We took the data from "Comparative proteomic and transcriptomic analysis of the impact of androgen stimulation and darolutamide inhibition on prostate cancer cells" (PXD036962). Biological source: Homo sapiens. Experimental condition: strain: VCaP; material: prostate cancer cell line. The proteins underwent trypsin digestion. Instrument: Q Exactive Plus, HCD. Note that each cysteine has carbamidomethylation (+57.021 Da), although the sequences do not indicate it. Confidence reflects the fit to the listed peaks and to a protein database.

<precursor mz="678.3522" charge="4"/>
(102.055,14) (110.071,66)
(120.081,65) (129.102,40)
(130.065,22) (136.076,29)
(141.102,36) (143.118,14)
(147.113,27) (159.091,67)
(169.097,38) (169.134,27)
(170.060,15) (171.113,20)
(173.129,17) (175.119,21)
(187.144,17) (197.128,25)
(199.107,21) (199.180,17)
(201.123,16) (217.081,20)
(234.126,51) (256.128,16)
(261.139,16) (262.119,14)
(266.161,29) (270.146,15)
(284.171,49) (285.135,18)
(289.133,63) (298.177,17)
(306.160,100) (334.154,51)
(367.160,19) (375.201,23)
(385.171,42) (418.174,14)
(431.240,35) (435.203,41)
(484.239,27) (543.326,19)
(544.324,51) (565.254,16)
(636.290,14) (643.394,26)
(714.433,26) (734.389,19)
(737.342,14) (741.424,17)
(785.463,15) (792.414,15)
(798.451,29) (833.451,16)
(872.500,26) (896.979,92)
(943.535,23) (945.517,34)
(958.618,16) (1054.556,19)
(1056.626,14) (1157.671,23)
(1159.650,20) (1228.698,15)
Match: WFTPASEVPLCGHATLASAAVLFHK
P(correct): 0.99
Modified residues: only the fixed ones; Elemental formula: C126H188N32O33S; Theoretical neutral mass: 2709.3737 Da; Share of listed intensity explained: 69%; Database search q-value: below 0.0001; Protein's organism: Homo sapiens; Order not shown by the fragments: W1-F2, P4-A5, S6-V8, P9-H13
Marked peaks:
147.11  y1
284.17  y2
431.24  y3
544.32  y4
643.39  y5
714.43  y6
785.46  y7
872.50  y8
943.54  y9
1056.63  y10
1157.67  y11
1228.70  y12
896.98  y17^2+
1054.56  y20^2+
334.15  b2
435.20  b3
129.10  y1-H2O
266.16  y2-H2O
306.16  a2
141.10  internal PA-CO
143.12  internal AV-CO
169.10  internal PA
169.13  internal VP-CO
171.11  internal AV
197.13  internal VP
199.11  internal TP
217.08  internal SE
256.13  internal PAS
270.15  internal TPA
285.14  internal FH
385.17  internal PASE
484.24  internal PASEV
565.25  internal PLCGH
636.29  internal PLCGHA
102.06  Imm-E
110.07  Imm-H
120.08  Imm-F
159.09  Imm-W